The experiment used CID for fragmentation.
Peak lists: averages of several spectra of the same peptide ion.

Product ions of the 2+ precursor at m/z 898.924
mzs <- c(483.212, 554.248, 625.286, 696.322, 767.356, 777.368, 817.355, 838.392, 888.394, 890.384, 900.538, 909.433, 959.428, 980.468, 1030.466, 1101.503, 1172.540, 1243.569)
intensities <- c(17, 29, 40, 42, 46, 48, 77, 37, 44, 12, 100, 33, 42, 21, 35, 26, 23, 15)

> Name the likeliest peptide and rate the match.
DQPAAAAAAAAAPTEDAER (confident, 99%)

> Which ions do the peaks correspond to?
b5 at 483.212, b6 at 554.248, b7 at 625.286, b8 at 696.322, b9 at 767.356, y17 2+ at 777.368, y7 at 817.355, b10 at 838.392, y8 at 888.394, b11 at 909.433, y9 at 959.428, b12 at 980.468, y10 at 1030.466, y11 at 1101.503, y12 at 1172.540, y13 at 1243.569

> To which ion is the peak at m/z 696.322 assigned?
The ion b8 gives the peak at m/z 696.322; it corresponds to the first 8 residues (DQPAAAAA), charge 1+.